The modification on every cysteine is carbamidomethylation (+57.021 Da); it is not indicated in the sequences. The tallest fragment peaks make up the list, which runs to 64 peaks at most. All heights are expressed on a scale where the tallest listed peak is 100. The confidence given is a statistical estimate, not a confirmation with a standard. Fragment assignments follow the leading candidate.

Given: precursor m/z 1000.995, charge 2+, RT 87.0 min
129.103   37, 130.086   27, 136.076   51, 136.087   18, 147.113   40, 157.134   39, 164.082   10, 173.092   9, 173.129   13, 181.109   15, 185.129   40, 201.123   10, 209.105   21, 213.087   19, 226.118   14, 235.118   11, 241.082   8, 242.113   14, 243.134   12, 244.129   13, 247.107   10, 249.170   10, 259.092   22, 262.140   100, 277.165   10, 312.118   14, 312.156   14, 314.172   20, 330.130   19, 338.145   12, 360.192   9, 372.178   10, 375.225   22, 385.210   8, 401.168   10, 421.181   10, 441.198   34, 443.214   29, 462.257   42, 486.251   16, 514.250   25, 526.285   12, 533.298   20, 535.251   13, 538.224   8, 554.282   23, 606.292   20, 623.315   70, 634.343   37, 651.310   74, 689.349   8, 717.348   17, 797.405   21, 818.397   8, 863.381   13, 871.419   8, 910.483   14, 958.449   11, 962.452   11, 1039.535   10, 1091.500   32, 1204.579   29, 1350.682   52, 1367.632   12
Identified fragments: y(1) +K (147.113); y(2) +D (262.140); y(3) +I (375.225); y(4) +S (462.257); y(5) +A (533.298); y(6) +T (634.343); y(7) +Y (797.405); y(8) +L (910.483); y(9) +E (1039.535); y(12) +PDV (1350.682); b(2) +AL (185.129); b(3) +E (314.172); b(4) +E (443.214); b(5) +A (514.250); b(6) +H (651.310); b(8) +PD (863.381); b(9) +V (962.452); b(10) +E (1091.500); b(11) +L (1204.579); b(12) +Y (1367.632); y(1)-H2O (129.103); y(1)-NH3 (130.086); y(2)-H2O (244.129); a(2) (157.134); a(6) (623.315); int(TA) (173.092); int(SI-CO) (173.129); int(AH-CO) (181.109); int(SI) (201.123); int(AH) (209.105); int(PD) (213.087); int(HP) (235.118); int(EE-H2O) (241.082); int(LE) (243.134); int(EE) (259.092); int(EEA-H2O) (312.118); int(PDV) (312.156); int(EEA) (330.130); int(EAH) (338.145); int(LEE) (372.178); int(AHPD) (421.181); int(PDVE) (441.198); int(PDVEL) (554.282); int(PDVELY) (717.348); imm(Y) (136.076)
Shortlist:
1. ALEEAHPDVELYTASIDK (prob. 99%)
Modified residues: none
Calculated monoisotopic mass: 1999.9739 Da
Share of listed intensity explained: 84%
From protein: Uracil phosphoribosyltransferase (upp, B4EY88)
Residues: 168-185
Organism: Proteus mirabilis
Order taken from the database: A1-L2, P7-D8

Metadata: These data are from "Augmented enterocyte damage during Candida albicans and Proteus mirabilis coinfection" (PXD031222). Species listed for the study: Candida albicans and Proteus mirabilis HI4320. Sample details: strain: HI4320; medium: KBM cell culture medium; treatment: none (unconditioned medium); time: 5 h. For digestion, trypsin was used. Spectra from Q Exactive HF.